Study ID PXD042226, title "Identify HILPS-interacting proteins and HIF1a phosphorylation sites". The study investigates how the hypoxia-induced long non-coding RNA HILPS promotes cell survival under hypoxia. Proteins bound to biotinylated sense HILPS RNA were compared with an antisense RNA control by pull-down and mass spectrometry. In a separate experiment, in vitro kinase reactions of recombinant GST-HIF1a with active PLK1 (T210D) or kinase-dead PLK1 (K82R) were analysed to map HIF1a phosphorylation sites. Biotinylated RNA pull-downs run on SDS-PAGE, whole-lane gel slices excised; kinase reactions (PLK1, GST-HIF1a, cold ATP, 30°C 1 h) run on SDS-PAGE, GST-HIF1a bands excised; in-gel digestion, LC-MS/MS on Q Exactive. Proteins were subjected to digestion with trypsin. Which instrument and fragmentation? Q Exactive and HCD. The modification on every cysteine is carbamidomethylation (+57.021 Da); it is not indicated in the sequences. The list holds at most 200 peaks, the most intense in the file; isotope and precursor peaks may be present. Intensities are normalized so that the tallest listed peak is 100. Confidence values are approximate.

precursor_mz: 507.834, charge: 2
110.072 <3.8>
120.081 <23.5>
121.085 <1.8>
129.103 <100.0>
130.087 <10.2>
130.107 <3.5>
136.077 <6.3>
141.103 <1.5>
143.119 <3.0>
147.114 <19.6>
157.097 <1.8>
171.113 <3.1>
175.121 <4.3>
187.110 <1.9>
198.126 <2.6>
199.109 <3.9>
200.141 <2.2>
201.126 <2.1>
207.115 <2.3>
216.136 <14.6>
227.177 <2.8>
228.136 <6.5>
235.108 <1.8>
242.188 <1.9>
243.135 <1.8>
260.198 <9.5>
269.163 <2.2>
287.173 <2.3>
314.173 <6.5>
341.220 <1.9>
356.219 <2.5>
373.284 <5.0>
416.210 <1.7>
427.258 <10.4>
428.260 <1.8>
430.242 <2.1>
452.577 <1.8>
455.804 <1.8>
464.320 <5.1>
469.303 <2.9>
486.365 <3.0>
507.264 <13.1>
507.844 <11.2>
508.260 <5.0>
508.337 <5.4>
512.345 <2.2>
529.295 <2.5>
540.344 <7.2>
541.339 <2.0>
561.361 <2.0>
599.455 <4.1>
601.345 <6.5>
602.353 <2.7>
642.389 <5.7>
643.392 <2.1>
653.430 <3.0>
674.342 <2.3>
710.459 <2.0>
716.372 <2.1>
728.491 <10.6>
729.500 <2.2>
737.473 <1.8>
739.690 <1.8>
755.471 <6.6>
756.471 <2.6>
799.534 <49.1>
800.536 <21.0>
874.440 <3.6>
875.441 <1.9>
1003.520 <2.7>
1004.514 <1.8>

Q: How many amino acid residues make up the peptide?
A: 9 residues in total.

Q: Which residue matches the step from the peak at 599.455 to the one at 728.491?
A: Difference 129.036, in line with glutamate (E) (residue mass 129.043).

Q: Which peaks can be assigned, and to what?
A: 129.103 is y1-H2O | 130.087 is y1-NH3 | 130.107 is y1-H2O iso1 | 147.114 is y1 | 198.126 is b2-H2O | 199.109 is b2-NH3 | 200.141 is internal-KA | 216.136 is b2 | 227.177 is internal-LL | 242.188 is y2-H2O | 243.135 is internal-EL | 260.198 is y2 | 269.163 is b3-H2O | 287.173 is b3 | 314.173 is internal-AEL | 356.219 is internal-ELL | 373.284 is y3 | 416.210 is b4 | 427.258 is internal-AELL | 428.260 is internal-AELL iso1 | 455.804 is y8-NH3^2+ | 464.320 is y8^2+ | 469.303 is internal-ELLL | 486.365 is y4 | 529.295 is b5 | 599.455 is y5 | 642.389 is b6 | 643.392 is b6 iso1 | 728.491 is y6 | 729.500 is y6 iso1 | 737.473 is b7-H2O | 755.471 is b7 | 756.471 is b7 iso1 | 799.534 is y7 | 800.536 is y7 iso1

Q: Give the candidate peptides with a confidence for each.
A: SKAELLLLK
Probability: 0.99
Other candidates: none close

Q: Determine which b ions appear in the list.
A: b2, b3, b4, b5, b6 and b7.